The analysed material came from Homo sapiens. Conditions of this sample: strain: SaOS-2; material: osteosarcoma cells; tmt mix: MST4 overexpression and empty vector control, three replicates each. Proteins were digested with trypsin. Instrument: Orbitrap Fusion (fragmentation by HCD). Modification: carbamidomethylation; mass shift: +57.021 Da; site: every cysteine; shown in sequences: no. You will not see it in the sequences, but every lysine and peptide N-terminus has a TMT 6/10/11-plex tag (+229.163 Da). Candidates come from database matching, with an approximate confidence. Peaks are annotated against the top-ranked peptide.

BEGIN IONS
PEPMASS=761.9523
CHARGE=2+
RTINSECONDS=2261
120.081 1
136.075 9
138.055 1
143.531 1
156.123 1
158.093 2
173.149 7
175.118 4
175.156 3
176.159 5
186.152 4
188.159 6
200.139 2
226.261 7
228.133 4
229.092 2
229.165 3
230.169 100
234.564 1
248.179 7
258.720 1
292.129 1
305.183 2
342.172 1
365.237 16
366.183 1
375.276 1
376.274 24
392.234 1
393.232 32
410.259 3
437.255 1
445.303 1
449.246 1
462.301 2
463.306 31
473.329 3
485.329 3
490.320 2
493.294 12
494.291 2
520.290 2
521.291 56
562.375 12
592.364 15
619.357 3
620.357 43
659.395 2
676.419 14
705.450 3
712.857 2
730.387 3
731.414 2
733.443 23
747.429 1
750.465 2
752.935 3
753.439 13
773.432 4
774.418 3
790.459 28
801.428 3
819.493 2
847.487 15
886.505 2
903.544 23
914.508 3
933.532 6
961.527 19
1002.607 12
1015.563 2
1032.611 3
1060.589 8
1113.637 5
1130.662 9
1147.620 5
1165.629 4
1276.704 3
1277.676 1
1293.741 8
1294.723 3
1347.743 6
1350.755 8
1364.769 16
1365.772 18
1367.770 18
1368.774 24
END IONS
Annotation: 376.274 y1, 463.306 y2, 562.375 y3, 676.419 y4, 790.459 y5, 903.544 y6, 1002.607 y7, 1130.662 y8, 393.232 b1, 521.291 b2, 620.357 b3, 733.443 b4, 847.487 b5, 961.527 b6, 1060.589 b7, 1147.620 b8, 659.395 y4-NH3, 773.432 y5-NH3, 1113.637 y8-NH3, 365.237 a1, 493.294 a2, 592.364 a3, 705.450 a4, 819.493 a5, 933.532 a6, 753.439 precursor-NH3^2, 200.139 QV-CO internal, 228.133 QV internal, 229.092 NN internal, 136.075 immonium Y, 230.169 whole tag
Shortlist:
1) YQVINNVSK - 99%
Modifications: only the fixed ones
Elemental formula: C63[13C]8H117N15[15N]2O19
Theoretical neutral mass: 1521.8921 Da
Precursor mass error: -1.3 ppm
Matched intensity: 71%
Cleavages seen: 8 of 8
Protein match: Anoctamin-6 (ANO6, Q4KMQ2)
Residues: 221-229
Measured neutral mass: 1521.890 Da
Order not fixed by the main ion series: none